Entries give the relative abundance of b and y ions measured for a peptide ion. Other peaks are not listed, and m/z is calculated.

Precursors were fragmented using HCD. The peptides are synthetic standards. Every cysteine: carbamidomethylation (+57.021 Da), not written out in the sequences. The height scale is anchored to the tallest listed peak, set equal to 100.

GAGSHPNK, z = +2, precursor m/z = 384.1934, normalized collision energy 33
129.066 40 b2
147.113 27 y1
261.156 25 y2
320.164 11 y6 2+
355.683 12 y7 2+
358.208 100 y3
410.178 10 b5
495.267 12 y4
582.299 9 y5
639.321 57 y6

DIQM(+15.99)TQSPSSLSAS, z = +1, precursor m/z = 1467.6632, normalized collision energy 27
357.177 14 b3
504.212 27 b4
605.260 22 b5
648.320 100 y7
733.319 17 b6
735.352 36 y8
820.351 66 b7
863.411 9 y9
917.403 5 b8
964.458 8 y10
1004.435 9 b9
1091.467 7 b10
1204.551 14 b11

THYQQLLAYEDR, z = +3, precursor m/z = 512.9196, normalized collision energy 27
175.119 7 y1
239.114 4 b2
265.622 3 b4 2+
290.146 8 y2
291.630 5 y4 2+
327.148 3 y5 2+
329.651 17 b5 2+
383.690 3 y6 2+
386.193 14 b6 2+
402.177 3 b3
419.188 15 y3
442.735 4 b7 2+
530.236 10 b4
582.252 45 y4
653.289 100 y5
658.294 53 b5
766.373 43 y6
771.378 41 b6
879.457 3 y7
884.462 6 b7
955.500 3 b8

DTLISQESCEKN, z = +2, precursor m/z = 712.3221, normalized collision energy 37
133.061 11 y1
217.082 100 b2
261.156 58 y2
330.166 63 b3
390.198 18 y3
443.250 8 b4
530.282 3 b5
550.229 26 y4
637.261 39 y5
766.304 21 y6
894.362 8 y7
981.394 66 y8
1094.478 18 y9

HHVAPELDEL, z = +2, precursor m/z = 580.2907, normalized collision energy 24
132.102 16 y1
261.145 15 y2
275.125 12 b2
336.167 16 b6 2+
374.194 15 b3
376.171 14 y3
392.709 12 b7 2+
445.231 68 b4
450.222 100 b8 2+
489.255 5 y4
514.743 98 b9 2+
542.283 3 b5
671.326 44 b6
715.351 29 y6
784.410 58 b7
786.388 6 y7
885.456 1 y8
899.437 75 b8
1028.480 36 b9

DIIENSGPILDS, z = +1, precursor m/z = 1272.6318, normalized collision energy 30
229.118 96 b2
334.161 24 y3
342.202 46 b3
471.245 42 b4
544.298 100 y5
601.319 32 y6
826.394 35 b8
939.478 29 b9

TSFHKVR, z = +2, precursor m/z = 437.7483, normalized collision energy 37
175.119 50 y1
189.087 15 b2
270.174 100 y4 2+
274.187 27 y2
343.708 20 y5 2+
387.224 20 y6 2+
402.282 86 y3
473.214 2 b4
539.341 86 y4
601.309 2 b5
686.410 41 y5
773.442 14 y6

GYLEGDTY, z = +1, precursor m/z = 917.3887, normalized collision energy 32
182.081 20 y1
221.092 57 b2
283.129 51 y2
334.176 100 b3
463.219 36 b4
520.240 14 b5
584.220 11 y5
635.267 29 b6
736.315 15 b7

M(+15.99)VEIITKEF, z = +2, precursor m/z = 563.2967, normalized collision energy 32
166.086 64 y1
247.111 92 b2
295.129 9 y2
376.154 100 b3
423.224 53 y3
440.245 7 y7 2+
489.238 33 b4
489.779 4 y8 2+
524.271 65 y4
602.322 8 b5
637.356 41 y5
703.370 5 b6
750.440 32 y6
879.482 46 y7
960.507 9 b8
978.551 5 y8

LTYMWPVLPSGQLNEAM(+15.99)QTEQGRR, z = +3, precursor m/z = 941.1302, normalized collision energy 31
175.119 10 y1
215.139 6 b2
378.202 22 b3
509.243 6 b4
516.300 6 y4
695.322 9 b5
860.905 3 y15 2+
909.432 33 y16 2+
965.974 9 y17 2+
1004.527 1 b8
1015.508 7 y18 2+
1064.034 100 y19 2+
1157.074 16 y20 2+
1222.594 4 y21 2+

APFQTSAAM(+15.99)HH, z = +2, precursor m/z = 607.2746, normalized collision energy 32
156.077 100 y1
169.097 71 b2
293.136 28 y2
316.166 30 b3
440.171 14 y3
444.224 23 b4
449.695 6 y8 2+
511.208 20 y4
523.230 12 y9 2+
529.740 3 b10 2+
545.272 8 b5
571.756 57 y10 2+
582.245 24 y5
632.304 5 b6
669.277 56 y6
703.341 7 b7
770.325 99 y7
774.378 8 b8
898.384 31 y8
921.413 6 b9
1045.452 52 y9
1058.472 11 b10